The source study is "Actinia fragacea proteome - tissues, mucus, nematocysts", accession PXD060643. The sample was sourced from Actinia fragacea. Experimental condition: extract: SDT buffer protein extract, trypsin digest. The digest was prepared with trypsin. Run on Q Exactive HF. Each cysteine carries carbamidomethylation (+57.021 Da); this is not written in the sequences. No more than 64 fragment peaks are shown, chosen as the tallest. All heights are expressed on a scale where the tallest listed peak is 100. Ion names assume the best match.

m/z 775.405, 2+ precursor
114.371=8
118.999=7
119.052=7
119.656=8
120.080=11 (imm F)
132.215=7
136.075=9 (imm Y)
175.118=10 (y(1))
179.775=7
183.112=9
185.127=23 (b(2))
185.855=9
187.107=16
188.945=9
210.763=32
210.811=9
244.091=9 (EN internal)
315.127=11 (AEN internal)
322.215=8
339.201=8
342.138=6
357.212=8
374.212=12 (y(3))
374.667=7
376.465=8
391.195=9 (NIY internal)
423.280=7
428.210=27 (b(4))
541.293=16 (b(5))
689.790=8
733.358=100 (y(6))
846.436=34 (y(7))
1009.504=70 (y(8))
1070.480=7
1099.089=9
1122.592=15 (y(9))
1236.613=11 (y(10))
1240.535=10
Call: IAENIYIPFDAQR
Confidence: 0.99
Alternatives: n/a
Elemental formula: C71H108N18O21; Theoretical neutral mass: 1548.7936 Da; Explained intensity: 63%; Bond coverage: 8 of 12; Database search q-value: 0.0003; Observed mass: 1548.795 Da; Stretches of unproven order: I1-A2, P8-D10, A11-Q12